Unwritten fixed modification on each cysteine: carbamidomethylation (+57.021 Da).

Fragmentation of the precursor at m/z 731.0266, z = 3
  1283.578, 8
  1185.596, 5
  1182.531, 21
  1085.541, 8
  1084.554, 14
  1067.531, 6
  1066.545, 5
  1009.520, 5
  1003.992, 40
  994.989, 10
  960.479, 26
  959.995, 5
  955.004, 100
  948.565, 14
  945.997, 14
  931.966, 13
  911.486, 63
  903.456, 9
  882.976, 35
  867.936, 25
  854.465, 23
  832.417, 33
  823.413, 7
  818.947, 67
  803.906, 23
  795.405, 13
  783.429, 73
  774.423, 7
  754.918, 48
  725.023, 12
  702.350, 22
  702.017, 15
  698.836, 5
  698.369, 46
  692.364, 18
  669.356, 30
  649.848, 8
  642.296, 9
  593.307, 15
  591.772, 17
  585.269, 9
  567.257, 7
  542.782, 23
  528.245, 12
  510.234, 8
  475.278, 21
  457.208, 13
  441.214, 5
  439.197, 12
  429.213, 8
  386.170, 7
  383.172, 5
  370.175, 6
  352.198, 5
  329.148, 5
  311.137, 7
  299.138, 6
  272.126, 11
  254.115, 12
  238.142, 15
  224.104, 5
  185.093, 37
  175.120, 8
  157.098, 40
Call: SPSGGAAGPLLTPSQS(ph)LDGSRR
ID confidence: about even, 60%
Competing matches: SPSGGAAGPLLTPS(ph)QSLDGSRR (about even, 40%)
Source protein: BTB/POZ domain-containing protein KCTD12 (Kctd12, Q6WVG3); Species: Mus musculus; Observed mass: 2190.058 Da
Fragment matches (best match): 955.004 y20-H3PO4++; 783.429 y15-H3PO4++; 818.947 y16-H3PO4++; 911.486 y19-H3PO4++; 754.918 y14-H3PO4++; 698.369 precursor-H3PO4+++; 157.098 a2+; 1003.992 y20++; 185.093 b2+; 882.976 y18-H3PO4++; 832.417 y15++; 960.479 y19++; 867.936 y16++; 542.782 y10-H3PO4++; 854.465 y17-H3PO4++; 803.906 y14++; 702.350 y21+++ iso1; 1182.531 y10+; 475.278 y4+; 591.772 y10++; 593.307 y11-H3PO4++; 238.142 y4++; 702.017 y21+++; 1084.554 y10-H3PO4+; 931.966 y18++; 457.208 b6+; 795.405 b10+; 725.023 precursor-H2O+++; 528.245 b7+; 439.197 b6-H2O+; 254.115 b3-H2O+; 272.126 b3+; 994.989 y20-H2O++; 642.296 y11++; 903.456 y17++; 585.269 b8+; 175.120 y1+; 649.848 y12-H3PO4++; 429.213 a6+; 510.234 b7-H2O+; 1283.578 y11+; 311.137 b4-H2O+; 567.257 b8-H2O+; 386.170 b5+; 823.413 y15-H2O++; 370.175 internal-PSGGA; 299.138 internal-PSGG; 329.148 b4+; 1185.596 y11-H3PO4+; 698.836 y12++; 959.995 b21-H3PO4++; 441.214 internal-PSGGAA; 352.198 y6++

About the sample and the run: Derived from Mus musculus. The proteins had been digested by trypsin. Recorded with HCD fragmentation (instrument: Orbitrap Fusion Lumos).